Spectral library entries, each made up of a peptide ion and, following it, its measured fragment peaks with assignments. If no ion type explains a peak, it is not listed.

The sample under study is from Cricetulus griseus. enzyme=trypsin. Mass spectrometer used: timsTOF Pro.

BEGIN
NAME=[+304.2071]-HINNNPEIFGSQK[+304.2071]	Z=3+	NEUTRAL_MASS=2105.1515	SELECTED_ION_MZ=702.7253
m/e	Relative intensity	Ion
897.485	100	b5
870.498	63	y5
723.429	60	y4
1123.579	57	b7
1106.556	46	b7-NH3
783.441	44	b4
880.454	42	b5-NH3
442.272	37	b1
120.082	33	Imm-F
869.493	25	a5
555.356	21	b2
666.408	21	y3
669.399	21	b3
994.528	21	b6
110.072	20	Imm-H
451.317	18	y1
414.279	17	a1
199.108	14	int(PE-CO)
579.379	14	y2
977.509	12	b6-NH3
983.585	12	y6
755.451	8	a4
227.104	7	int(PE)
END
Certainty: very high, 99%

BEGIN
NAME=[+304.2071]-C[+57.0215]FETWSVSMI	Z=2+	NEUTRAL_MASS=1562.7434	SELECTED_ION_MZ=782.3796
m/e	Relative intensity	Ion
159.093	100	Imm-W
842.402	49	b4
741.353	36	b3
120.082	21	Imm-F
1097.502	20	b6-H2O
824.389	19	b4-H2O
263.143	17	y2
1115.514	15	b6
1028.479	11	b5
1010.479	10	b5-H2O
1000.492	10	a5
612.312	9	b2
465.244	9	b1
814.406	5	a4
104.054	5	Imm-M
1283.607	4	b8-H2O
713.356	3	a3
1196.572	3	b7-H2O
END
Certainty: very high, 99%

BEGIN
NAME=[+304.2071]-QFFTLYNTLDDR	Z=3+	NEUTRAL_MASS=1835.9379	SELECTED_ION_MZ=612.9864
m/e	Relative intensity	Ion
120.082	100	Imm-F
136.077	55	Imm-Y
580.339	26	b2
433.272	26	b1
896.414	20	y7
175.120	18	y1
727.410	16	b3
733.344	15	y6
828.456	10	b4
810.453	10	b4-H2O
552.346	8	a2
290.145	7	y2
619.301	7	y5
405.279	6	a1
716.318	5	y6-NH3
879.380	5	y7-NH3
699.414	5	a3
800.459	4	a4
305.214	3	whole tag
END
Certainty: very high, 99%

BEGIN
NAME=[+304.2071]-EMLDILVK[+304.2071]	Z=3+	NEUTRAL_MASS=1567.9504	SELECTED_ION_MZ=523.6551
m/e	Relative intensity	Ion
793.405	100	b4
565.296	39	b2
451.320	29	y1
550.385	25	y2
434.255	24	b1
678.381	17	b3
663.472	6	y3
305.212	4	whole tag
906.481	3	b5
776.553	2	y4
END
Certainty: very high, 99%